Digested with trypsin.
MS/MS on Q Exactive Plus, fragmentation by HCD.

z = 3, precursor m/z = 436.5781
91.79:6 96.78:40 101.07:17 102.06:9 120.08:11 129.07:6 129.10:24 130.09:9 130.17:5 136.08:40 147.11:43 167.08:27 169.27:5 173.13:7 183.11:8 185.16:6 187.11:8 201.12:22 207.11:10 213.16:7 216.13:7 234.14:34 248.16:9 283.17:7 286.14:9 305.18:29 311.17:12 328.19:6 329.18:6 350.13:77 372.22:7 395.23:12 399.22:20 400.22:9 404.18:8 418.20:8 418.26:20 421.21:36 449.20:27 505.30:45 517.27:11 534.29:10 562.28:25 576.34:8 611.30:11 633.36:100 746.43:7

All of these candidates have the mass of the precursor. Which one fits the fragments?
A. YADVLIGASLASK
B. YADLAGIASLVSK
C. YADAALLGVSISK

A, namely YADVLIGASLASK.

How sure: 99%
Fragment ions: 101.07 internal GA-CO, 129.07 internal GA, 129.10 y1-H2O+, 130.09 y1-NH3+, 136.08 imm Y, 147.11 y1+, 185.16 internal VL-CO, 201.12 y4-NH3++, 207.11 a2+, 213.16 internal VL, 216.13 y2-H2O+, 234.14 y2+, 286.14 internal ADV, 305.18 y3+, 328.19 internal DVL, 350.13 b3+, 399.22 internal ADVL, 418.26 y4+, 421.21 a4+, 449.20 b4+, 505.30 y5+, 534.29 a5+, 562.28 b5+, 576.34 y6+, 633.36 y7+, 746.43 y8+